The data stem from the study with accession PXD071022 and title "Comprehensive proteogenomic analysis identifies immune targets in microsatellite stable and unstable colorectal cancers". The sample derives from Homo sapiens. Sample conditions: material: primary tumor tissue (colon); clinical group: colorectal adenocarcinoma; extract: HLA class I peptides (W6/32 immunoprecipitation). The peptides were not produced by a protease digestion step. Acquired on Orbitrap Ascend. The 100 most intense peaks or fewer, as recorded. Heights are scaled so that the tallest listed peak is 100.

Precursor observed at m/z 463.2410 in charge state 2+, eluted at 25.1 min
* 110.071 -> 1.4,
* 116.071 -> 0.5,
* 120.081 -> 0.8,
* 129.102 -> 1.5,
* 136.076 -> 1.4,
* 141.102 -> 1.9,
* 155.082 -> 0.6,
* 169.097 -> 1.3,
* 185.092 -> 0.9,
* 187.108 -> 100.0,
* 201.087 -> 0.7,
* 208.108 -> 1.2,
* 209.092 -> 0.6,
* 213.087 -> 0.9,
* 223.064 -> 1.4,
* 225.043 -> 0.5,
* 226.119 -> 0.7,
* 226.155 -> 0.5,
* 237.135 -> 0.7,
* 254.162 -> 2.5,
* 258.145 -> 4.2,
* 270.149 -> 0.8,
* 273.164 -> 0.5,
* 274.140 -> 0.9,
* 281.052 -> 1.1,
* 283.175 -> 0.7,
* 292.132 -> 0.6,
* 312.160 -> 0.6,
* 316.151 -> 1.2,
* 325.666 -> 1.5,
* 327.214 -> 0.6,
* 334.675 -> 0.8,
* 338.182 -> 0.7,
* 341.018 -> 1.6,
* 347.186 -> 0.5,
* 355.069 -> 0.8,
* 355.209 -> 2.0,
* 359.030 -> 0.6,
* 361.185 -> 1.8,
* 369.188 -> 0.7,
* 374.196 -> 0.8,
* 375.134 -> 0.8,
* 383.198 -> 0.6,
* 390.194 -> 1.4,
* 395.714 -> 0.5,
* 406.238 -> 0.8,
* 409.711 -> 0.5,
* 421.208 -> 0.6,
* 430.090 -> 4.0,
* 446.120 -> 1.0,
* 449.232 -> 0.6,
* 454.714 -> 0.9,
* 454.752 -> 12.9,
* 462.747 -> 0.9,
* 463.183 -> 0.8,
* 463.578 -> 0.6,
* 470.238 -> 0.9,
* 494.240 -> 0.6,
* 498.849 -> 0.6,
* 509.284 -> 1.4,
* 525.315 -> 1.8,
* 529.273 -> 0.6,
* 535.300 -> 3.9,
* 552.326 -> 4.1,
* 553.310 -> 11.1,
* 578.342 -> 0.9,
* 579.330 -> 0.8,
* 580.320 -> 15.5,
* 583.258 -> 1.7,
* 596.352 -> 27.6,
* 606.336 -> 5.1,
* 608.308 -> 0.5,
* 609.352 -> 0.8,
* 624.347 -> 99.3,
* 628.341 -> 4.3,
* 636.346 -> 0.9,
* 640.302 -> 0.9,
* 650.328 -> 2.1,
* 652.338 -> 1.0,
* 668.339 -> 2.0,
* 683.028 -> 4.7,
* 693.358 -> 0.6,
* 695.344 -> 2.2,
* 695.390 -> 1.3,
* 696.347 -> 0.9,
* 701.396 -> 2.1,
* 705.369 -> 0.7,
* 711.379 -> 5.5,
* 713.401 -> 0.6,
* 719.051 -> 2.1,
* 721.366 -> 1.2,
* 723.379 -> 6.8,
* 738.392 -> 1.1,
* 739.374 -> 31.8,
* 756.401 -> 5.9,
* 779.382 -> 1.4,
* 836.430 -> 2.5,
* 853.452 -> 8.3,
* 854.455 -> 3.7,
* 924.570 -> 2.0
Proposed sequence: DPRTPTAPA
P(correct): 90%
Could also be: none found
PTMs: none | Elemental formula: C39H64N12O14 | Theoretical neutral mass: 924.4665 Da | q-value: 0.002 | From protein: Serine/arginine repetitive matrix protein 2 (SRRM2, Q9UQ35)
Annotation:
- 169.10: y2-H2O
- 185.09: a2
- 187.11: y2
- 213.09: b2
- 258.15: y3
- 325.67: b6-H2O++
- 334.68: b6++
- 355.21: int PRT
- 361.19: b7-H2O++
- 369.19: b3
- 409.71: b8-H2O++
- 470.24: b4
- 553.31: int PRTPT
- 624.35: int PRTPTA
- 650.33: b6-H2O
- 668.34: b6
- 695.39: y7-H2O
- 711.38: a7
- 713.40: y7
- 721.37: b7-H2O
- 739.37: b7
- 836.43: b8